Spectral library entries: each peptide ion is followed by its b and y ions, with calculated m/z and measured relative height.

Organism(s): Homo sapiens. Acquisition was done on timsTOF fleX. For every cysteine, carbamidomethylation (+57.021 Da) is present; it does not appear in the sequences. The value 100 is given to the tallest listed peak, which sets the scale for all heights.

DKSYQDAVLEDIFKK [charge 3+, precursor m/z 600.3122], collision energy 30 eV
575.275 16 b10^2
892.514 45 y7
907.416 100 b8
991.582 13 y8
1020.500 56 b9

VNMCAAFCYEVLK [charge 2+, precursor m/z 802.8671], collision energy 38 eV
794.332 69 b7
811.402 100 y6
954.363 24 b8
958.470 69 y7
1029.507 93 y8
1100.545 64 y9

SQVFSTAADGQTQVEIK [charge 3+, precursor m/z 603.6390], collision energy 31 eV
792.389 100 b8
845.473 51 y7
902.494 26 y8
907.416 37 b9
1017.521 54 y9

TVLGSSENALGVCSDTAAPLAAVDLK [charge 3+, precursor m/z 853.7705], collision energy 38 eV
859.416 58 b9
897.540 54 y9
968.578 17 y10
972.500 100 b10
1029.521 66 b11
1069.625 80 y11

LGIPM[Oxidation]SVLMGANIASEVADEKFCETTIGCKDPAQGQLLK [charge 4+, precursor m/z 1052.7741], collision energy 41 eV
827.470 75 b8
854.509 18 y8
958.510 100 b9
959.972 81 y17^2
1097.631 18 y10

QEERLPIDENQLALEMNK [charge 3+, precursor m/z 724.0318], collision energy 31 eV
705.360 24 y6
818.444 76 y7
825.428 81 b14^2
866.473 100 b7
892.472 52 y15^2
946.503 73 y8
956.993 76 y16^2
981.500 76 b8
1012.491 98 b17^2
1060.546 71 y9

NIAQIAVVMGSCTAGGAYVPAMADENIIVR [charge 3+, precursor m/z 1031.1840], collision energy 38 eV
929.505 63 y8
940.528 18 b9
997.550 31 b10
1048.001 69 y20^2
1060.546 45 y9
1076.512 37 y21^2
1084.582 17 b11
1131.583 65 y10
1228.635 31 y11
1489.251 100 y29^2

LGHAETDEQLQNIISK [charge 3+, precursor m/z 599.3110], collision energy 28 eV
702.414 13 y6
815.499 60 y7
853.369 11 b8
943.557 13 y8
981.427 100 b9
1094.511 37 b10